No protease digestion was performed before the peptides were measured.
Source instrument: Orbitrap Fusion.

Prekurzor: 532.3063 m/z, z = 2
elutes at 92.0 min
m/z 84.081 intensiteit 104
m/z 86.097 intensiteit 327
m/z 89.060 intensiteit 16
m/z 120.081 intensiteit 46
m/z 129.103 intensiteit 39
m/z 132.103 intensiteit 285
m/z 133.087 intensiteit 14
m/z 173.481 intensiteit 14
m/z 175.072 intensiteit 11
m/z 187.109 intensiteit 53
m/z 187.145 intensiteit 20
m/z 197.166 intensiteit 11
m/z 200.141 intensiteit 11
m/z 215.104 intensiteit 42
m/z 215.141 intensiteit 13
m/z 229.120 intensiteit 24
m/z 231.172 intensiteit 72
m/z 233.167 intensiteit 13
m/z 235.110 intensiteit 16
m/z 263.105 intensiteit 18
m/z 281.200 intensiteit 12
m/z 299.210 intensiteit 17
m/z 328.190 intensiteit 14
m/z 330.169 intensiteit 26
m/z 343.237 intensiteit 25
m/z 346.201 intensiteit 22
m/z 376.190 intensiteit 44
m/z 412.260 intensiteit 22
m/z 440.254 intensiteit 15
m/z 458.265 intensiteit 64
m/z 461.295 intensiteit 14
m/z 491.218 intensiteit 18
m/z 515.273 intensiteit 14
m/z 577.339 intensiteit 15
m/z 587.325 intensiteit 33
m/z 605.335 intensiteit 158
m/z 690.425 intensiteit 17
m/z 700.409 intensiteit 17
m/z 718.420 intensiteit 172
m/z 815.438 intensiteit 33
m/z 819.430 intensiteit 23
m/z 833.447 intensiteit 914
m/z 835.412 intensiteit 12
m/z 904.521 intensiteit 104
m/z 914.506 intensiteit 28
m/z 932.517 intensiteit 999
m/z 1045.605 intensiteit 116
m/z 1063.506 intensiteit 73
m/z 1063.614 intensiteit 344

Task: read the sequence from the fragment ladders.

Precursor m/z 532.3063 at 2+ works out to 1062.598 Da neutral mass.

Reading from the C-terminal end, the y series starts at water plus a proton (19.018):
y1 132.103: +113.085 = L/I
y2 231.172: +99.069 = V
y3 346.201: +115.029 = D
Gap from the last y ion to MH+: 717.40 = a gap, not read here

Start at 1.007 (a proton) and follow the b series from the N-terminus:
b 343.237: +342.230 = a gap, not read here
b 458.265: +115.028 = D
b 605.335: +147.070 = F
b 718.420: +113.085 = L/I
b 833.447: +115.027 = D
b 932.517: +99.070 = V
Last b ion to MH+ minus water: 113.08 = L/I

These singly charged ions give only part of the sequence: (342.230 Da)DFLDVL. L is written for L/I.

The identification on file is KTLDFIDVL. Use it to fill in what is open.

- KTL: calculated 342.227, observed 342.230
The whole peptide comes to 1062.596 Da, against 1062.598 measured.

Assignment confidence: 0.99
Annotation:
b8	932.517
b7	833.447
prec	1063.614
imm(L/I)	86.097
y1	132.103
b6	718.420
b5	605.335
a8	904.521
imm(K-NH3)	84.081
y2	231.172
b4	458.265
int. DV-CO	187.109
imm(F)	120.081
int. LDF	376.190
int. DV	215.104
b7-H2O	815.438
b5-H2O	587.325
b8-H2O	914.506
int. TLD	330.169
b3	343.237
int. LD	229.120
y3	346.201
int. TL-CO	187.145
int. DF	263.105
int. DFID	491.218
a6	690.425
b6-H2O	700.409
int. DF-CO	235.110
b4-H2O	440.254
a5	577.339
y3-H2O	328.190
int. TL	215.141